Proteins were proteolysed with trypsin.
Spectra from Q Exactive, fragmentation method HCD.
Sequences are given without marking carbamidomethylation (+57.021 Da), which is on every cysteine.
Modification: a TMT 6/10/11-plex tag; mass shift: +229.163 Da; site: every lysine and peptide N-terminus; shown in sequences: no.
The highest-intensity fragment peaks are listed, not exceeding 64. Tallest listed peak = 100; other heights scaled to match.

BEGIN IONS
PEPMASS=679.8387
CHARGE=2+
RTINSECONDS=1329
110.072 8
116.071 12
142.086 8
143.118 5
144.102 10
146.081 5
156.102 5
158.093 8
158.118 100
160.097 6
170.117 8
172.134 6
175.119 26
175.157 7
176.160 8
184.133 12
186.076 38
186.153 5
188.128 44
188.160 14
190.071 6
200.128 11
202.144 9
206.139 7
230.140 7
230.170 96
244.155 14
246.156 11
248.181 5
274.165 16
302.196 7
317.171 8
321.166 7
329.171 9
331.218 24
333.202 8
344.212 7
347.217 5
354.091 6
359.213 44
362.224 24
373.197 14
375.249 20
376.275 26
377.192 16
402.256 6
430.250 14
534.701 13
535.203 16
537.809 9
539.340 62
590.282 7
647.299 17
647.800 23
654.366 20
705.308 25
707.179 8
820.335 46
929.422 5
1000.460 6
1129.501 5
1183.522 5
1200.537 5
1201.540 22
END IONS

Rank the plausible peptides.
EACDDYK
Probability: 0.99

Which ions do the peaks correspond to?
230.170 whole tag, 331.218 a1, 359.213 b1, 376.275 y1, 402.256 a2, 430.250 b2, 539.340 y2, 590.282 b3, 654.366 y3, 705.308 b4, 820.335 b5, 929.422 y5, 1000.460 y6

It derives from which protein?
Matrix Gla protein (Mgp, P19788), residues 71 to 77.